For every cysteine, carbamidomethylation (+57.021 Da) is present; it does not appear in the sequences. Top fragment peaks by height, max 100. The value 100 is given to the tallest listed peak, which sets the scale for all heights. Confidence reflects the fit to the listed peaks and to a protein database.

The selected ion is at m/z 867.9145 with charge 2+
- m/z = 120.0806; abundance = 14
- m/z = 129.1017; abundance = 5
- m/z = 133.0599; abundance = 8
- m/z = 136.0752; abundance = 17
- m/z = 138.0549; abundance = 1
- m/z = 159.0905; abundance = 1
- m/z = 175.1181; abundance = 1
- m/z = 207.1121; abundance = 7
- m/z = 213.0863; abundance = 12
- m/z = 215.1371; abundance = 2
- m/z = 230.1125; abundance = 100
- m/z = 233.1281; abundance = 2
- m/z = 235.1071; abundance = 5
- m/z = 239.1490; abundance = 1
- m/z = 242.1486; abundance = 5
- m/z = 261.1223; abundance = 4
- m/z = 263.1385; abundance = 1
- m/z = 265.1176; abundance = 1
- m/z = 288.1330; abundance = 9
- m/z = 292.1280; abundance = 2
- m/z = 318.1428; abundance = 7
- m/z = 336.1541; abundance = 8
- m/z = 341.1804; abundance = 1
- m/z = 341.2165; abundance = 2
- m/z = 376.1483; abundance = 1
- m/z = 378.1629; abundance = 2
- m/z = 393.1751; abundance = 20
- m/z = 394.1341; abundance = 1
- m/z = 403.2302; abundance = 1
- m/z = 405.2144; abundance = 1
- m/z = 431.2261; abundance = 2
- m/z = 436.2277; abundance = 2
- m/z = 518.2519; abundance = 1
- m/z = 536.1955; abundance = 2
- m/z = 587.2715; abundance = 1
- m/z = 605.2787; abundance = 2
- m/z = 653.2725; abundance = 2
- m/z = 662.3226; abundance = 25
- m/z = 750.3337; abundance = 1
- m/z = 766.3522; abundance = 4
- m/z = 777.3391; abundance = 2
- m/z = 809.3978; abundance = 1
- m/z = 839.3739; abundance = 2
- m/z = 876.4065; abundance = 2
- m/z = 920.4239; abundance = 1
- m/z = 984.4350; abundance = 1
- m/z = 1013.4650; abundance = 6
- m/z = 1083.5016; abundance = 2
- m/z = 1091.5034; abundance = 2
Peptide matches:
* AYTLSSTDYVLQYPN, probability 90%
Mods: none; Chemical formula: C79H115N17O27; Calculated monoisotopic mass: 1733.8148 Da; Precursor error: -0.2 ppm; Bond coverage: 6 of 14; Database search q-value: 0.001; Observed mass: 1733.814 Da; Peptide ends: one end was not made by the enzyme; Order not fixed by the main ion series: A1-Y2, L4-D8, Y9-Q12
Identified fragments: y1 133.0599; immonium Y 136.0752; a2 207.1121; y2-NH3 213.0863; internal-TL 215.1371; y2 230.1125; internal-YP-CO 233.1281; b2 235.1071; internal-LQ 242.1486; internal-YP 261.1223; internal-YV 263.1385; internal-YT 265.1176; internal-QY 292.1280; b3-H2O 318.1428; b3 336.1541; internal-VLQ 341.2165; y3-NH3 376.1483; internal-DYV 378.1629; y3 393.1751; internal-LQY 405.2144; b4-H2O 431.2261; b8 839.3739; b9-H2O 984.4350; b10-H2O 1083.5016

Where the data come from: Cleavage enzyme: trypsin. These spectra were measured on Q Exactive Plus.